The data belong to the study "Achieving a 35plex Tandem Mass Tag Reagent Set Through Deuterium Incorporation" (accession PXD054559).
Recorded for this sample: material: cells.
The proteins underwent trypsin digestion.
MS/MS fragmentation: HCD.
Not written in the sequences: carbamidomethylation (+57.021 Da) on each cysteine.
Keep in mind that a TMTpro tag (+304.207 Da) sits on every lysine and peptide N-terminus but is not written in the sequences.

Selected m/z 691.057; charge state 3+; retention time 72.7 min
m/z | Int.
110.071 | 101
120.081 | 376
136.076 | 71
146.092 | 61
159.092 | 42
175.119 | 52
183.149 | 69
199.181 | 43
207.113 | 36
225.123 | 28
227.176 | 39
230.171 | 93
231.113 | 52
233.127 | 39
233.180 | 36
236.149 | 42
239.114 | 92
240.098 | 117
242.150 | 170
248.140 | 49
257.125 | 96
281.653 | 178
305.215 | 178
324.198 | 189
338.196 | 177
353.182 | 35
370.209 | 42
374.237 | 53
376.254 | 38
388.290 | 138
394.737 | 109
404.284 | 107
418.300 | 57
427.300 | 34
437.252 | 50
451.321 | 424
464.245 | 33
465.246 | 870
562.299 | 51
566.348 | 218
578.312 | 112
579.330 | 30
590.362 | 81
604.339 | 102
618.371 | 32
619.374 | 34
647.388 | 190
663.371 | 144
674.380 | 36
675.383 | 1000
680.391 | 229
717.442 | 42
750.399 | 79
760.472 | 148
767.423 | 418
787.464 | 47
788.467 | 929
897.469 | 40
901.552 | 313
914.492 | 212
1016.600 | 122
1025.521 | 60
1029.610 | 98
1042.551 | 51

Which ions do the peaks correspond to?
451.32 (y1 +K), 566.35 (y2 +D), 680.39 (y3 +N), 767.42 (y4 +S), 914.49 (y5 +F), 1042.55 (y6 +Q), 465.25 (b1 +C), 562.30 (b2 +P), 675.38 (b3 +L), 788.47 (b4 +L), 901.55 (b5 +L), 1029.61 (b6 +Q), 663.37 (y3-NH3), 750.40 (y4-NH3), 897.47 (y5-NH3), 1025.52 (y6-NH3), 437.25 (a1), 647.39 (a3), 760.47 (a4), 199.18 (internal-LL-CO), 227.18 (internal-LL), 242.15 (internal-LQ), 257.13 (internal-QQ), 370.21 (internal-LQQ), 120.08 (imm F), 305.22 (intact tag)

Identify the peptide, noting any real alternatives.
CPLLLQQFSNDK, probability 0.99